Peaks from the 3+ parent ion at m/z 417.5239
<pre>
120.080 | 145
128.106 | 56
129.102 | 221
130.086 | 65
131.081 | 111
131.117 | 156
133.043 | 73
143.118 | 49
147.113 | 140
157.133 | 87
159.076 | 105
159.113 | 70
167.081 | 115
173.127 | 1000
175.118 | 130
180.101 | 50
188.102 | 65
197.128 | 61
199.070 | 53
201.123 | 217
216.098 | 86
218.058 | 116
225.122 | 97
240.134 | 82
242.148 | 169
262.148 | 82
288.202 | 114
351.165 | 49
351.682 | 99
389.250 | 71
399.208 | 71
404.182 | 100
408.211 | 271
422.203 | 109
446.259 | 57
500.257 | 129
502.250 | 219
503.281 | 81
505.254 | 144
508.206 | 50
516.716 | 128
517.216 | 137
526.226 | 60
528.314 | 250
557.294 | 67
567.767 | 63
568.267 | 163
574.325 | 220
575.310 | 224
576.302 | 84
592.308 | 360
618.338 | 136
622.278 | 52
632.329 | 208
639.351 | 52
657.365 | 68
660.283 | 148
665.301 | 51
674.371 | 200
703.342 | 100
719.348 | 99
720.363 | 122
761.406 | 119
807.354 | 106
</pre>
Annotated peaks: y1 at 175.12; y2 at 262.15; y3 at 399.21; y4 at 500.26; y5 at 660.28; y6 at 807.35; y6^2 at 404.18; b2 at 201.12; y8-18^2 at 516.72; y8-17^2 at 517.22; a2 at 173.13; imm F at 120.08; imm C(cam) at 133.04
Suggested sequence: TVENFC(cam)THSR 99%
PTMs: carbamidomethylation on C6 | Elemental formula: C51H79N17O18S | Precursor error: -0.9 ppm | Share of listed intensity explained: 29% | Bonds covered: 7 of 9 | Protein: peptidylprolyl isomerase (cyn-15, Q9U1Q3) | Organism: Caenorhabditis elegans

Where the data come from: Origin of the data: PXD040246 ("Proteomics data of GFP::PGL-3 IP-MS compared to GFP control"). The material is from Caenorhabditis elegans. The sample: material: embryos; treatment: heat stress (26 °C); extract: GFP-Trap immunoprecipitation. Digestion protease: trypsin. For these measurements the instrument was Orbitrap Exploris 480 and fragmentation was done by HCD.